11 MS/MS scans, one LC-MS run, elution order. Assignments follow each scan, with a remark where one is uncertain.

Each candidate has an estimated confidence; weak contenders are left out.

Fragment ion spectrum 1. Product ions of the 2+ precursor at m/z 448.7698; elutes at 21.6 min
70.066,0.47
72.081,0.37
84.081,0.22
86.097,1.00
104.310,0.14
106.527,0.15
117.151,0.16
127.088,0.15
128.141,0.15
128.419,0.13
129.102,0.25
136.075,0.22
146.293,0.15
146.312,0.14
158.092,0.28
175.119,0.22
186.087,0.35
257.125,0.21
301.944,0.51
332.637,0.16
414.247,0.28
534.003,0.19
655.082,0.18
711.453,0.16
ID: NAAIIPAAR - 55%; other - 45%
Marked peaks: 70.066 [immonium P], 86.097 [immonium L/I], 158.092 [a2], 175.119 [y1], 186.087 [b2], 257.125 [b3], 414.247 [y4], 711.453 [y7]

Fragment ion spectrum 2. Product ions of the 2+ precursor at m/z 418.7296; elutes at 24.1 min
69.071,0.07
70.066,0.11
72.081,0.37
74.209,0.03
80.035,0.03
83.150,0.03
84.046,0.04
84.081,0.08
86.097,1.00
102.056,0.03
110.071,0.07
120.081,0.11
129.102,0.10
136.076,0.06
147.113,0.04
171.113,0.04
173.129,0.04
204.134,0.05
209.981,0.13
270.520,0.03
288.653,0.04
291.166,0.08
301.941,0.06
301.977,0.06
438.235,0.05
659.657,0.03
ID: IGVEFSGK - 85%; other - 15%
Precursor error: +0.8 ppm; Intensity explained: 72%; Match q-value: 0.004
Marked peaks: 72.081 [immonium V], 84.046 [immonium E-H2O], 84.081 [immonium K-NH3], 86.097 [immonium L/I], 102.056 [immonium E], 120.081 [immonium F], 129.102 [y1-H2O], 147.113 [y1], 171.113 [b2], 204.134 [y2], 291.166 [y3], 438.235 [y4]

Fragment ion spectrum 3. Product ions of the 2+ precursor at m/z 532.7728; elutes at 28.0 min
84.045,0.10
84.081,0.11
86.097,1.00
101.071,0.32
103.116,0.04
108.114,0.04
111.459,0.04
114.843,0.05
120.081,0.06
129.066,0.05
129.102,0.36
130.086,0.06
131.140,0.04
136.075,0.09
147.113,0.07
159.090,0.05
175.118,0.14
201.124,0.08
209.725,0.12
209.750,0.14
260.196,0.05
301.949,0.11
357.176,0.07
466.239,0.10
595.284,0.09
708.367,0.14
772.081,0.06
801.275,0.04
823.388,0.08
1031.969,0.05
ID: GALDLEYQR - 95%
Precursor error: +1.1 ppm; Intensity explained: 58%; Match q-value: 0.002
Marked peaks: 84.045 [immonium E-H2O], 86.097 [immonium L/I], 101.071 [a2], 129.066 [b2], 136.075 [immonium Y], 175.118 [y1], 357.176 [b4], 466.239 [y3], 595.284 [y4], 708.367 [y5], 823.388 [y6]

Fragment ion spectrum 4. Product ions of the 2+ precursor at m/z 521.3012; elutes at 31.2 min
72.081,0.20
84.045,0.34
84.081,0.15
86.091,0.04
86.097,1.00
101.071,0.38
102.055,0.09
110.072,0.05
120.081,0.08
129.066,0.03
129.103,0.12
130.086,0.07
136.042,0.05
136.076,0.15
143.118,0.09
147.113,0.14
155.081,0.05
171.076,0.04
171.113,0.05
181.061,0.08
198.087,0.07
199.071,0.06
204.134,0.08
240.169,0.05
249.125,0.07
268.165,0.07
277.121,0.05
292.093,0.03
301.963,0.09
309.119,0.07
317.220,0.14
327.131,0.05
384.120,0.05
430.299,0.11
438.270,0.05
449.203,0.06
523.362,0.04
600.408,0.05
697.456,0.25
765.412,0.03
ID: ESQPGILGLK - 90%
Precursor error: +1.2 ppm; Intensity explained: 70%; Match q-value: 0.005
Marked peaks: 84.045 [immonium E-H2O], 84.081 [immonium K-NH3], 86.097 [immonium L/I], 101.071 [immonium Q], 102.055 [a1], 129.103 [y1-H2O], 130.086 [y1-NH3], 143.118 [internal-GI-CO], 147.113 [y1], 155.081 [internal-PG], 171.113 [internal-GI], 199.071 [b2-H2O], 268.165 [internal-PGI], 317.220 [y3], 327.131 [b3-H2O], 430.299 [y4], 438.270 [internal-PGILG], 600.408 [y6], 697.456 [y7]

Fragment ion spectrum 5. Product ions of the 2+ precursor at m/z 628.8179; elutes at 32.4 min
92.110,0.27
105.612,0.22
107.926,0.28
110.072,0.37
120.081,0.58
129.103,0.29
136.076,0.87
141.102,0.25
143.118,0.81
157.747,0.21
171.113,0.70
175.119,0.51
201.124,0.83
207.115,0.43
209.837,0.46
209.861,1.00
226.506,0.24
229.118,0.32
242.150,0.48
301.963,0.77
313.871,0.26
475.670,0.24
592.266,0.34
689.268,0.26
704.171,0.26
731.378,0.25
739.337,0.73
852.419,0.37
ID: AVAYLFSNSER - 95%
Precursor error: +1.2 ppm; Intensity explained: 43%; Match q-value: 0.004; From protein: Coatomer subunit beta (LOC123443546, A0A8I6WRC9)
Marked peaks: 120.081 [immonium F], 136.076 [immonium Y], 143.118 [a2], 171.113 [b2], 175.119 [y1], 242.150 [b3], 592.266 [y5], 739.337 [y6], 852.419 [y7]

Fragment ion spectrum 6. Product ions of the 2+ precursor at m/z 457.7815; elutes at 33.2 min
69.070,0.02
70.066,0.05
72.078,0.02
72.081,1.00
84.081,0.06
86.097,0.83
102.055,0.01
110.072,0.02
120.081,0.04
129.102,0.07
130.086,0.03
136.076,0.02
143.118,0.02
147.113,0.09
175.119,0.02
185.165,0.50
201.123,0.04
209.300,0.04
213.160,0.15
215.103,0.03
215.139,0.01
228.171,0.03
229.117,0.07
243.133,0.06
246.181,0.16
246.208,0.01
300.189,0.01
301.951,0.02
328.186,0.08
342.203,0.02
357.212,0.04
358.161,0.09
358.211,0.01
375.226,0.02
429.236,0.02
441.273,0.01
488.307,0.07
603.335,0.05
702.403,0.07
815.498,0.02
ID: VLVDLEVK - 99%
Precursor error: +0.0 ppm; Intensity explained: 92%; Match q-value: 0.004
Marked peaks: 72.081 [immonium V], 84.081 [immonium K-NH3], 86.097 [immonium L/I], 102.055 [immonium E], 129.102 [y1-H2O], 130.086 [y1-NH3], 147.113 [y1], 185.165 [a2], 201.123 [internal-DL-CO], 213.160 [b2], 215.103 [internal-VD], 215.139 [internal-LE-CO], 228.171 [y2-H2O], 229.117 [internal-DL], 243.133 [internal-LE], 246.181 [y2], 328.186 [internal-LVD], 342.203 [internal-LEV], 357.212 [y3-H2O], 358.161 [internal-DLE], 375.226 [y3], 441.273 [internal-LVDL], 488.307 [y4], 603.335 [y5], 702.403 [y6]

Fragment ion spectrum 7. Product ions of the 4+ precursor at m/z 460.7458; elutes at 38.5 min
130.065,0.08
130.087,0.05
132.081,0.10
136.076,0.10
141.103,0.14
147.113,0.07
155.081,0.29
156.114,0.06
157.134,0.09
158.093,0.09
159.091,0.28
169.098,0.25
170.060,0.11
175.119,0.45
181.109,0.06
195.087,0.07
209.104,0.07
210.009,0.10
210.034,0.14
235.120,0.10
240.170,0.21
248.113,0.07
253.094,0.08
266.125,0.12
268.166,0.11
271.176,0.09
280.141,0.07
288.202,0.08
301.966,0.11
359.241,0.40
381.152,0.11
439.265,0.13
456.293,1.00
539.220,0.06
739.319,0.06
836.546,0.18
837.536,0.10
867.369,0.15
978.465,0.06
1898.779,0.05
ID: AGHDGTWAAHPGLIPAIR - 99%
Precursor error: +0.1 ppm; Intensity explained: 72%; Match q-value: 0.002
Marked peaks: 141.103 [internal-PA-CO], 155.081 [internal-PG], 158.093 [y1-NH3], 159.091 [immonium W], 169.098 [internal-PA], 175.119 [y1], 181.109 [internal-AH-CO], 195.087 [internal-GH], 209.104 [internal-AH], 235.120 [internal-HP], 248.113 [b3-H2O], 253.094 [internal-HD], 266.125 [b3], 268.166 [internal-PGL], 271.176 [y2-NH3], 280.141 [internal-AAH], 288.202 [y2], 359.241 [y3], 381.152 [b4], 439.265 [y4-NH3], 456.293 [y4], 539.220 [b6], 867.369 [b9]

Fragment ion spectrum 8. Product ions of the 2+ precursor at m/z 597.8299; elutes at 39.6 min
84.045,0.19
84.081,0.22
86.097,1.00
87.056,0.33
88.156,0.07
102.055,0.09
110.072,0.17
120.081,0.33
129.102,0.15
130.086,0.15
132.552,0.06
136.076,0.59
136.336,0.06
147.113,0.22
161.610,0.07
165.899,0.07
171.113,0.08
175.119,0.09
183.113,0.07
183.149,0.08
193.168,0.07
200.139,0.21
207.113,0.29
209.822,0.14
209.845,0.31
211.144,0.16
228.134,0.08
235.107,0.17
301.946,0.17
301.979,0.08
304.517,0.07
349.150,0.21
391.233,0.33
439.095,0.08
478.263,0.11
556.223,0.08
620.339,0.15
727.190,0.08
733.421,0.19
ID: AYNIIAASPFK - 98%
Precursor error: +0.7 ppm; Intensity explained: 67%; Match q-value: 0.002
Marked peaks: 84.081 [immonium K-NH3], 86.097 [immonium L/I], 87.056 [immonium N], 120.081 [immonium F], 129.102 [y1-H2O], 130.086 [y1-NH3], 136.076 [immonium Y], 147.113 [y1], 200.139 [internal-NI-CO], 207.113 [a2], 228.134 [internal-NI], 235.107 [b2], 349.150 [b3], 391.233 [y3], 478.263 [y4], 620.339 [y6], 733.421 [y7]

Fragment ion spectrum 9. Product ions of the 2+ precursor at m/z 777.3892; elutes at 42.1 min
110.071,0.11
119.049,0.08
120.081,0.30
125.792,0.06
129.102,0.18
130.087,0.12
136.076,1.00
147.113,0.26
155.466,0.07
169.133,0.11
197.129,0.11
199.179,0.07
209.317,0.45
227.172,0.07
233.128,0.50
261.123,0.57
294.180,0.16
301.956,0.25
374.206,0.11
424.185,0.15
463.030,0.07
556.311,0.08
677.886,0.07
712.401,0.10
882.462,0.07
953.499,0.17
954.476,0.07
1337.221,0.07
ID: YPYIASM(ox)GVYVFK - 95%
Precursor error: +0.2 ppm; Intensity explained: 65%; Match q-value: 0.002; From protein: Glucose-1-phosphate adenylyltransferase large subunit 1, chloroplastic/amyloplastic (P30524)
Marked peaks: 120.081 [immonium F], 129.102 [y1-H2O], 130.087 [y1-NH3], 136.076 [immonium Y], 147.113 [y1], 233.128 [a2], 261.123 [b2], 294.180 [y2], 374.206 [internal-PYI], 424.185 [b3], 556.311 [y4], 712.401 [y6]

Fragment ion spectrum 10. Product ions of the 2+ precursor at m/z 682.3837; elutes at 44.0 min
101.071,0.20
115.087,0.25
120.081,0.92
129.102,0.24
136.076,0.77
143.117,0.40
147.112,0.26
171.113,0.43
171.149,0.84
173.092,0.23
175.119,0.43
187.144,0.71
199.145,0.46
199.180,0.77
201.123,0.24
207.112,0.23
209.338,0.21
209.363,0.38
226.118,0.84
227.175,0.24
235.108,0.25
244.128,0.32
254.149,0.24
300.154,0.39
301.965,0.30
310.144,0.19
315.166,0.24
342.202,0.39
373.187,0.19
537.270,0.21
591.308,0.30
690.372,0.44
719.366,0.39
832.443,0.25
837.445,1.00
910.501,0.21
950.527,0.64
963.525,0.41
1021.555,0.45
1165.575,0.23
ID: VATAALFVSLSER - 99%
Precursor error: +1.6 ppm; Intensity explained: 43%; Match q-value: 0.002
Marked peaks: 120.081 [immonium F], 143.117 [a2], 171.113 [b2], 175.119 [y1], 226.118 [internal-ATA-H2O], 244.128 [internal-ATA], 254.149 [b3-H2O], 315.166 [internal-ATAA], 373.187 [y3-H2O], 591.308 [y5], 690.372 [y6], 837.445 [y7], 950.527 [y8], 1021.555 [y9]

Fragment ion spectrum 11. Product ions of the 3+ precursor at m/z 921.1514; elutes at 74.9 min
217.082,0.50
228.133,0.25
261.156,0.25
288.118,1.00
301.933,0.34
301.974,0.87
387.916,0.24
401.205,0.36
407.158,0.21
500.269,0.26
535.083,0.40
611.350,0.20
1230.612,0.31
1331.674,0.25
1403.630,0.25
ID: SEALVVVYDQVQVTVQDWLTNLNK - 90%
Precursor error: -0.4 ppm; Intensity explained: 54%; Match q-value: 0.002
Marked peaks: 217.082 [b2], 228.133 [internal-QV], 261.156 [y2], 288.118 [b3], 401.205 [b4], 407.158 [internal-YDQ], 500.269 [b5], 1331.674 [b12]

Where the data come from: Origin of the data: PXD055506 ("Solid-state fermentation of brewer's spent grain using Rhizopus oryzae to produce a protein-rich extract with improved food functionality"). Organisms in this study: Hordeum vulgare and Rhizopus arrhizus. Sample details: treatment: solid-state fermentation with Rhizopus oryzae. The enzyme used for digestion was trypsin. Spectra were acquired by HCD fragmentation; the instrument was Q Exactive HF.